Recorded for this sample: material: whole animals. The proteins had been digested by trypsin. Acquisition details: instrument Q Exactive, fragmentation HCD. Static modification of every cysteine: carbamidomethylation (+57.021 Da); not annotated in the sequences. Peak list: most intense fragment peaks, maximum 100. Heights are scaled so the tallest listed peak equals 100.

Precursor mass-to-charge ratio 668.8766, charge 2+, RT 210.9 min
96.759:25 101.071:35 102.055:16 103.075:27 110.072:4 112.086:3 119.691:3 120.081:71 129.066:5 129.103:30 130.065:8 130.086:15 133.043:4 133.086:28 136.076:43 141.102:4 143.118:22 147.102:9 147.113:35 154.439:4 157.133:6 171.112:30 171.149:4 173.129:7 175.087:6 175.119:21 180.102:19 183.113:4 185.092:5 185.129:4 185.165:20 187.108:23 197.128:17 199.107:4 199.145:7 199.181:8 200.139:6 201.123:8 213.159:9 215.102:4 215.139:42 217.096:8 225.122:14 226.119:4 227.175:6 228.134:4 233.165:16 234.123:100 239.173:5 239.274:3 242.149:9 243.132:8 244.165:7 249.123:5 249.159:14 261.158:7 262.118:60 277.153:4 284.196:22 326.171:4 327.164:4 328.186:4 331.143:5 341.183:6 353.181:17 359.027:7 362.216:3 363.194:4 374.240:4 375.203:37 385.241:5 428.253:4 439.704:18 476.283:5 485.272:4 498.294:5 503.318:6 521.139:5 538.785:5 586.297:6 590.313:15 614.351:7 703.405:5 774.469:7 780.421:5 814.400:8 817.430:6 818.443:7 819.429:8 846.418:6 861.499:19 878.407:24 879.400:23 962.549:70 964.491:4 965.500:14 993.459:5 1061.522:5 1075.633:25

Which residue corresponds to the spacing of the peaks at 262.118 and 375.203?
Peak-to-peak difference 113.085; matches leucine or isoleucine (L/I), residue mass 113.084.

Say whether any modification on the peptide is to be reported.
None.

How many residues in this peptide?
13 residues.

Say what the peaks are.
y(1) = 147.113; y(5) = 503.318; y(8) = 774.469; y(9) = 861.499; y(10) = 962.549; y(11) = 1075.633; b(2) = 262.118; b(3) = 375.203; y(1)-18 = 129.103; y(1)-17 = 130.086; a(2) = 234.123; imm F = 120.081

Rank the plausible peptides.
1. NFITSASLGTVVK - 99%

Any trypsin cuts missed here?
No missed cleavages.